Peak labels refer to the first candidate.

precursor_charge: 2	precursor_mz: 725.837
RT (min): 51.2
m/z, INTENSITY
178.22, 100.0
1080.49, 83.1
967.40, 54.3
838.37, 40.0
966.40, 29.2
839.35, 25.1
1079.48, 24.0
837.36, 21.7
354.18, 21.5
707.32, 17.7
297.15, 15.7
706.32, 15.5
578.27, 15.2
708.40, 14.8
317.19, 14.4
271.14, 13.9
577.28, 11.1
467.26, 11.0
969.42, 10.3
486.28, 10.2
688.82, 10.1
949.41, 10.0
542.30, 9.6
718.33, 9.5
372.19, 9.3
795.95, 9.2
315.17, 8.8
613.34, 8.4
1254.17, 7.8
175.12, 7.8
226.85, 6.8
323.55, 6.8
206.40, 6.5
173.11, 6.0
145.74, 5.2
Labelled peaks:
  175.12 y1 +R
  317.19 y3 +AA
  577.28 y5 +ME
  706.32 y6 +E
  837.36 y7 +M
  966.40 y8 +E
  1079.48 y9 +L
  372.19 b2 +EK(+114.04)
  354.18 b2-H2O
  467.26 b3-H2O
Peptide: EK(+114.04)LEMEMEAAR
Chance of being right: 99%
Not ruled out: none in contention
Elemental formula: C58H99N17O22S2
Monoisotopic mass: 1449.6592 Da
Explained intensity: 25%
From protein: Non-POU domain-containing octamer-binding protein (NONO, Q15233)
Taxon: Homo sapiens
Observed mass: 1449.659 Da

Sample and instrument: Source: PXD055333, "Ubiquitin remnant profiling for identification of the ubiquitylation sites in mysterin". Taxonomy: Homo sapiens. The sample: strain: HEK293T; material: cells; genotype: mysterin RZ finger mutant (H4509A) overexpression; extract: K-ε-GG ubiquitin remnant peptide enrichment. enzyme=trypsin. The instrument was Orbitrap Fusion Lumos, and the fragmentation method was HCD.